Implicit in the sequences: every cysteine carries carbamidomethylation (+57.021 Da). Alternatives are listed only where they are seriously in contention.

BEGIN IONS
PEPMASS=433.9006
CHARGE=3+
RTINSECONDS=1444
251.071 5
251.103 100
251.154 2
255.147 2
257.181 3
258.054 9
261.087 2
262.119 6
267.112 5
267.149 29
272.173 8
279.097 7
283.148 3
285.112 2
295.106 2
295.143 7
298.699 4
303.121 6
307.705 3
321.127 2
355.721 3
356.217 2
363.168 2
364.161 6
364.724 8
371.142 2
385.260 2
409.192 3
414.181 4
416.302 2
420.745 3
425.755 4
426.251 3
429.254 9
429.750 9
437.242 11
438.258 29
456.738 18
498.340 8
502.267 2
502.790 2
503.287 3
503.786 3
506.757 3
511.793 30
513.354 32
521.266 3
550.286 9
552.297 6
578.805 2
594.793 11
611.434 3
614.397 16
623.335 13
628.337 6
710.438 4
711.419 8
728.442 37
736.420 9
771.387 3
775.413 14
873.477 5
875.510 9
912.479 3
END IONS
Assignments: 552.297 = y4+; 623.335 = y5+ +A; 736.420 = y6+ +L; 873.477 = y7+ +H; 437.242 = y7++; 550.286 = y9++ +PE
Match: VTPEHLAFMVR
Reliability: 90%
Not ruled out: n/a
Matched intensity: 9%
Bonds covered: 5 of 10
Likely also present: DYFFNTPLKR/3 at m/z 434.23, with 279.097 = b2+; 416.302 = y3+; 513.354 = y4+; 614.397 = y5+; 728.442 = y6+; 875.510 = y7+

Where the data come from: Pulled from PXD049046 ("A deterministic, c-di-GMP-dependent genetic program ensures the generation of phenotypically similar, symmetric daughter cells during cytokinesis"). The sample derives from Myxococcus xanthus. Recorded for this sample: material: cells; treatment: biotin 100 µM and cephalexin 35 µg/ml; time: 4 h; medium: 1% CTT liquid medium; extract: streptavidin enrichment of biotinylated proteins, on-bead tryptic digest. The peptides come from proteins digested with trypsin. Mass spectrometer: Orbitrap Exploris 480. Fragmentation method: HCD.